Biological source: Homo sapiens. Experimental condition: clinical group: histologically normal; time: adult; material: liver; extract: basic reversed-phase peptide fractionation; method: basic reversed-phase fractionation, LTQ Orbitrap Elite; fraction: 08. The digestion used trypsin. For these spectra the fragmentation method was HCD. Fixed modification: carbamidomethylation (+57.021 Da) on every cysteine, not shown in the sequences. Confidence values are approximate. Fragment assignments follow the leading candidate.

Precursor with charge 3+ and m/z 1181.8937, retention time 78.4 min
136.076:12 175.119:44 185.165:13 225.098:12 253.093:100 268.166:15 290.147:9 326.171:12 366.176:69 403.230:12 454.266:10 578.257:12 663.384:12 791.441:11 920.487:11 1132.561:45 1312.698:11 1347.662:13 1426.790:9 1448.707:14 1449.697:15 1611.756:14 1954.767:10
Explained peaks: 175.119 y1 +R, 290.147 y2 +D, 403.230 y3 +L, 663.384 y5 +FI, 791.441 y6 +Q, 920.487 y7 +E, 1132.561 y9 +PD, 1347.662 y11 +NT, 1448.707 y12 +T, 1611.756 y13 +Y, 253.093 b2 +DH, 366.176 b3 +L, 578.257 b5 +PD, 1312.698 b12, 225.098 a2, 268.166 PAV internal, 326.171 LPD internal, 454.266 PDLK internal, 136.076 immonium Y
Proposed sequence: DHLPDLKPEPAVIESCMYTNTPDEQFILDR
Confidence: 0.90
Competing matches: n/a
Modifications: only the fixed ones
Chemical formula: C155H239N39O52S2
Theoretical neutral mass: 3542.6698 Da
Bonds covered: 14 of 29
Source protein: Peroxisomal sarcosine oxidase (PIPOX, Q9P0Z9)
Protein positions: 304-333
Residues the ladder does not order: D1-H2, P4-D5, L6-V12, I13-M17, N20-T21, P22-D23, F26-I27